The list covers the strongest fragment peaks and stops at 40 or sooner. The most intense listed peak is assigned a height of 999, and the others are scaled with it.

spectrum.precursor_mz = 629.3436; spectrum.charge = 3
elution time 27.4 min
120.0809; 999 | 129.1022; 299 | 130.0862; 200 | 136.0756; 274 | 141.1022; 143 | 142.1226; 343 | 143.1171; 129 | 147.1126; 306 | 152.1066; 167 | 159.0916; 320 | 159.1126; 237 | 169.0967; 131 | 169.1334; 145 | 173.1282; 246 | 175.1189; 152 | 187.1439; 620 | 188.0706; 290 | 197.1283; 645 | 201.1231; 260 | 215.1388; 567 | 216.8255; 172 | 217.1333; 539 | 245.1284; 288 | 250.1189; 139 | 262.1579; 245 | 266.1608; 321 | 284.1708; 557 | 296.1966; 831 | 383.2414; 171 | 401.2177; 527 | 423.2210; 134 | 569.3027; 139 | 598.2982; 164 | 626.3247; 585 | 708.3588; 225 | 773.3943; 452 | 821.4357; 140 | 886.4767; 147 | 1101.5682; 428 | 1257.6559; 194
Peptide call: LTVAPFK[Formyl]GGTLFGGEVHK (90%)
Modifications: formylation on K7; Formula: C88H136N22O24; Calculated mass: 1885.0098 Da; Backbone bonds with an ion: 10 of 17; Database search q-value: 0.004; Taxon: Mus musculus
Fragment assignments: y1 at 147.1126; y2 at 284.1708; y3 at 383.2414; y5 at 569.3027; y6 at 626.3247; y7 at 773.3943; y8 at 886.4767; y11 at 1101.5682; y12 at 1257.6559; b2 at 215.1388; y1-18 at 129.1022; y1-17 at 130.0862; y2-18 at 266.1608; b2-18 at 197.1283; b3-18 at 296.1966; a2 at 187.1439; int(AP-28) at 141.1022; int(AP) at 169.0967; int(TV-28) at 173.1282; int(TV) at 201.1231; int(PF-28) at 217.1333; int(PF) at 245.1284; int(PFK[Formyl]) at 401.2177; Imm-F at 120.0809

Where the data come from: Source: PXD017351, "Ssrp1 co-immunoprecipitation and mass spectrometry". The sample material stems from Mus musculus. Experimental condition: strain: E14 embryonic stem cells; material: cells; treatment: control: 3HA tag only (empty pCAG-3HA); extract: anti-HA immunoprecipitation. For digestion, trypsin was used. How were the spectra acquired? On Q Exactive, using HCD.